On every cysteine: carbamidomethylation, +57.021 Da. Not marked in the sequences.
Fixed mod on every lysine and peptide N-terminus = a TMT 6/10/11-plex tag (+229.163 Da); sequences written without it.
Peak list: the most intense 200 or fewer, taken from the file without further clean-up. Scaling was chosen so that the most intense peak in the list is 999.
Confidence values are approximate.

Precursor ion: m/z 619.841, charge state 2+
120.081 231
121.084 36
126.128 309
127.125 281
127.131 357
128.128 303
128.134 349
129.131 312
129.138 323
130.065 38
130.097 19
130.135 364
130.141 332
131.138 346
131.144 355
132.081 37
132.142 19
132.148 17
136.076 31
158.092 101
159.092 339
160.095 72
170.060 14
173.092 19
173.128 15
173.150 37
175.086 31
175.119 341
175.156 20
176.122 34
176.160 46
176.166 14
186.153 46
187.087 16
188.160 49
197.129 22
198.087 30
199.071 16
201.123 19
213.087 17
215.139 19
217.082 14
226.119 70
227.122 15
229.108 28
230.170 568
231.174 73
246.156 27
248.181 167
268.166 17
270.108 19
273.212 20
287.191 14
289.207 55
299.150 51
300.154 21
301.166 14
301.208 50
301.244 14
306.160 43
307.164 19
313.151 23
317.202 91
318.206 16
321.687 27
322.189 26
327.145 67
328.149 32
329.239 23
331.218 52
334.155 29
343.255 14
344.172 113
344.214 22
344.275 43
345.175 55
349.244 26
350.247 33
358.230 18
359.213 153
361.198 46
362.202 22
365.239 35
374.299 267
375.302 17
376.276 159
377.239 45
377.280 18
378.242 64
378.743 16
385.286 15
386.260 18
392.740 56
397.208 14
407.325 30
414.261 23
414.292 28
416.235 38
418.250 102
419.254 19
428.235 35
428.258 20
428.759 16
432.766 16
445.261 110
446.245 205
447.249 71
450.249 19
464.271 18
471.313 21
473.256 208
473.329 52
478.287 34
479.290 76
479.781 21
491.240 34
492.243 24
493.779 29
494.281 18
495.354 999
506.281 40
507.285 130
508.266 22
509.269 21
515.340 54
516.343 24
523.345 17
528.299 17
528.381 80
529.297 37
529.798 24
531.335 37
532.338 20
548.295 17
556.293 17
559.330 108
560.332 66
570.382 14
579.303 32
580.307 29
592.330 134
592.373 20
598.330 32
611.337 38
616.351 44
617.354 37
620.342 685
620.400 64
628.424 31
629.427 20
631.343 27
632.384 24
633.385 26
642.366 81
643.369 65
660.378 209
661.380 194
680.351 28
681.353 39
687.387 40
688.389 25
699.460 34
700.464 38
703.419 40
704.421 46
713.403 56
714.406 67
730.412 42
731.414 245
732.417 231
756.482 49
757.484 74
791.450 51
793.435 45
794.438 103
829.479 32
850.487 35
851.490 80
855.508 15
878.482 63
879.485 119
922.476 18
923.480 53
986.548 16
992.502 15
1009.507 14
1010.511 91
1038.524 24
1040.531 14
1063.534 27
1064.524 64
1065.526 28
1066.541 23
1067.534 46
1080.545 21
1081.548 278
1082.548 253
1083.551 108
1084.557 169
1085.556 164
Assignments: 120.081: immonium F, 121.084: immonium F M+1, 126.128: reporter, 127.125: reporter, 127.131: reporter, 128.128: reporter, 128.134: reporter, 129.131: reporter, 129.138: reporter, 130.135: reporter, 130.141: reporter, 131.138: reporter, 131.144: reporter, 132.142: reporter M+1, 132.148: reporter M+1, 158.092: y1-NH3, 159.092: immonium W, 160.095: immonium W M+1, 175.119: y1, 176.122: y1 M+1, 230.170: cleaved tag, 231.174: cleaved tag M+1, 289.207: a1, 317.202: b1, 318.206: b1 M+1, 344.172: y2-NH3, 345.175: y2-NH3 M+1, 361.198: y2, 362.202: y2 M+1, 418.250: a2, 419.254: a2 M+1, 428.235: b2-H2O, 446.245: b2, 447.249: b2 M+1, 491.240: y3-NH3, 508.266: y3, 531.335: a3, 532.338: a3 M+1, 559.330: b3, 560.332: b3 M+1, 579.303: y4, 632.384: a4, 642.366: b4-H2O, 643.369: b4-H2O M+1, 660.378: b4, 680.351: y5, 703.419: a5, 713.403: b5-H2O, 731.414: b5, 732.417: b5 M+1, 793.435: y6, 850.487: a6, 878.482: b6, 922.476: y7
Best candidate: SELTAFWR (firm, 99%)
Modifications: only the fixed ones; Calculated mass: 1237.6658 Da; Matched intensity: 48%; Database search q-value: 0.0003; Stretches of unproven order: none
Another precursor seems to contribute: QICVVMLESPPK [z=3] - 376.276: y1, 471.313: b2, 473.329: y2, 570.382: y3, 631.343: b3, 730.412: b4, 829.479: b5

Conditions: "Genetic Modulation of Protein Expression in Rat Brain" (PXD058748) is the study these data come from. The sample comes from Rattus norvegicus. The sample: material: whole brain. Proteolysis: trypsin. Spectra were recorded on Orbitrap Fusion using HCD fragmentation.